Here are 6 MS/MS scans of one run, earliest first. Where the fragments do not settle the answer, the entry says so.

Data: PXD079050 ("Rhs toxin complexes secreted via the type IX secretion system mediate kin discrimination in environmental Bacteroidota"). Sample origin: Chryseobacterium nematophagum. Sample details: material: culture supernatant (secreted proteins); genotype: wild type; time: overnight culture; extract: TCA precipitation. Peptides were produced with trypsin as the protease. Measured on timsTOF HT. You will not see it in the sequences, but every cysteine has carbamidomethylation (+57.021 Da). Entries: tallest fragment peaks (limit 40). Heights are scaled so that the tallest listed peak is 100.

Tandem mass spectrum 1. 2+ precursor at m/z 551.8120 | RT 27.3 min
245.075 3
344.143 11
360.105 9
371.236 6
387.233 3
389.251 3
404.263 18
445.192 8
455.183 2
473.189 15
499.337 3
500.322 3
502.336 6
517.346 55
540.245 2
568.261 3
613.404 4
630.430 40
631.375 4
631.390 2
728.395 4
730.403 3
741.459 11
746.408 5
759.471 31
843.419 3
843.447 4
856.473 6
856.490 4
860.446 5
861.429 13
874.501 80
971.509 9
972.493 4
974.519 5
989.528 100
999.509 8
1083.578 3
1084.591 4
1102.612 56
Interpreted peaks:
  517.346 y4
  630.430 y5
  759.471 y6
  344.143 b3
  473.189 b4
  843.419 b7
  499.337 y4-H2O
  500.322 y4-NH3
  613.404 y5-NH3
  741.459 y6-H2O
  371.236 y6-H2O 2+
  455.183 b4-H2O
  568.261 b5-H2O
  1102.612 precursor
Top hit: DDIEIEKIK (0.70) or DIDEIEKIK (0.15)

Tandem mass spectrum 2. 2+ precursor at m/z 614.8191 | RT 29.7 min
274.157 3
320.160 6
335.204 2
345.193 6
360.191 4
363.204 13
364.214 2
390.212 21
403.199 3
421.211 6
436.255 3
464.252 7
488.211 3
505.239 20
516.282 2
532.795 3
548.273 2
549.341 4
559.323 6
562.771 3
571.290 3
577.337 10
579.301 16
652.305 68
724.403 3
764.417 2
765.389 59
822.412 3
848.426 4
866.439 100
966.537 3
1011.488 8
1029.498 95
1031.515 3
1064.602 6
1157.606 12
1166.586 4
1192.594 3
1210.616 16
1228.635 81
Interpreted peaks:
  390.212 y4
  505.239 y5
  652.305 y6
  765.389 y7
  866.439 y8
  1029.498 y9
  1157.606 y10
  579.301 y10 2+
  363.204 b3
  464.252 b4
  577.337 b5
  724.403 b6
  488.211 y5-NH3
  848.426 y8-H2O
  1011.488 y9-H2O
  345.193 b3-H2O
  559.323 b5-H2O
  822.412 b7-NH3
  335.204 a3
  436.255 a4
  549.341 a5
  1228.635 precursor
Top hit: AKYTLFDASGR (0.99)
Calculated mass: 1227.6248 Da
Order not shown by the fragments: A8-R11

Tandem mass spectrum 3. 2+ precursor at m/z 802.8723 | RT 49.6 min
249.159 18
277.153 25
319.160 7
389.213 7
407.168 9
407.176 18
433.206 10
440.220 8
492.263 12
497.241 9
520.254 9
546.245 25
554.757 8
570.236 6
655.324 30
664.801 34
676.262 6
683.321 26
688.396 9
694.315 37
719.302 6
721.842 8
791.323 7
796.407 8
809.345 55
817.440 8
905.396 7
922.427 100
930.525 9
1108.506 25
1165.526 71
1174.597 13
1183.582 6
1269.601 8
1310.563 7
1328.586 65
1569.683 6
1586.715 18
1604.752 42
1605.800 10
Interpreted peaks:
  319.160 y3
  433.206 y4
  694.315 y6
  809.345 y7
  922.427 y8
  1108.506 y9
  554.757 y9 2+
  1165.526 y10
  1328.586 y11
  664.801 y11 2+
  277.153 b2
  440.220 b3
  497.241 b4
  683.321 b5
  796.407 b6
  791.323 y7-H2O
  905.396 y8-NH3
  546.245 y9-NH3 2+
  249.159 a2
  655.324 a5
  520.254 internal LYGW
Top hit: YLYGWIDFNNDGK (0.99)
Calculated mass: 1603.7307 Da
Order not shown by the fragments: Y1-L2, F8-N9, D11-K13
Likely interfering peptide: SALCDELESLVNQK [z=2] - y3 389.213, b6 676.262, y6 688.396, y7 817.440, y8 930.525, y10 1174.597

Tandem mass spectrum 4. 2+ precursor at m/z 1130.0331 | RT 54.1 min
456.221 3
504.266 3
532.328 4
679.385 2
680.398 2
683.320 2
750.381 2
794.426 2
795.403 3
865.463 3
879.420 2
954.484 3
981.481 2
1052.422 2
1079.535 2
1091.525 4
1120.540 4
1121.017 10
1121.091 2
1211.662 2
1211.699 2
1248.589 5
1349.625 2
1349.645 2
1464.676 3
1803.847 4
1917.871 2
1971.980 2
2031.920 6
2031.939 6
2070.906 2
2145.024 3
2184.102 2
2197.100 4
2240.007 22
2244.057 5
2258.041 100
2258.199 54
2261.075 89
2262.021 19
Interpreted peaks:
  504.266 y4
  954.484 y8
  1248.589 y10
  1349.625 y11
  1464.676 y12
  1803.847 y15
  1917.871 y16
  2031.920 y17
  2145.024 y18
  456.221 b4
  795.403 b7
  1121.017 precursor-H2O 2+
Top hit: NINNPEIDTYMSSYIDELK (0.90)
Calculated mass: 2258.0413 Da
Order not shown by the fragments: P5-I7, Y10-M11, S12-I15, D16-K19

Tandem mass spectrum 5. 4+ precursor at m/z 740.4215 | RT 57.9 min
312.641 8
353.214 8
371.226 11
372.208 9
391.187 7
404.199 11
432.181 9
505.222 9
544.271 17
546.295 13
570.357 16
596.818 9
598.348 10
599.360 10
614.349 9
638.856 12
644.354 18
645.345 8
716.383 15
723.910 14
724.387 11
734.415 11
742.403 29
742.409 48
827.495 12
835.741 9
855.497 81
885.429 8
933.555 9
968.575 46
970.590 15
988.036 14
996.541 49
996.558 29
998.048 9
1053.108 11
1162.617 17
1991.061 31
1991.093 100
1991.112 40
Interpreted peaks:
  638.856 y11 2+
  723.910 y13 2+
  1991.093 y18
  371.226 b3
  598.348 b5
  742.409 b7
  855.497 b8
  968.575 b9
  353.214 b3-H2O
  724.387 b7-H2O
  570.357 a5
  827.495 a8
Top hit: KEINLSGIIPGNYIVAIETTTQTINKK (0.90)
Calculated mass: 2957.6437 Da
Order not shown by the fragments: K1-I3, N4-L5, S6-G7, P10-I14, V15-A16, I17-K27

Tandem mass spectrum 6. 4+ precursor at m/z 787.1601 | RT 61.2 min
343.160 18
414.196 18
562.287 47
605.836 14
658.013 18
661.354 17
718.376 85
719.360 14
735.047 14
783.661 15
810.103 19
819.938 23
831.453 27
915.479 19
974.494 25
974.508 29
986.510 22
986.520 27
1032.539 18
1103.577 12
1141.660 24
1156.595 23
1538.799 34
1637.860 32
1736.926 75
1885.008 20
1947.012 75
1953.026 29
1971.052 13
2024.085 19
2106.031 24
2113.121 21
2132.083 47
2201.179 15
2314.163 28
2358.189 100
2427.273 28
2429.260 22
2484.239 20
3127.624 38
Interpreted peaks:
  562.287 y5
  661.354 y6
  718.376 y7
  831.453 y8
  1032.539 y10
  1103.577 y11
  1538.799 b14
  1637.860 b15
  1736.926 b16
  1971.052 b18
  2113.121 b20
  2314.163 b22
  2427.273 b23
  2484.239 b24
  1156.595 y12-H2O
  1953.026 b18-H2O
  2024.085 b19-H2O
  343.160 internal IDN
Top hit: IKPSTVHSAFQIDNVVFSAASNLGVADQTK via the M+1 peak (0.90)
Calculated mass: 3143.6251 Da
Order not shown by the fragments: I1-N14, F17-S18, S21-N22, A26-K30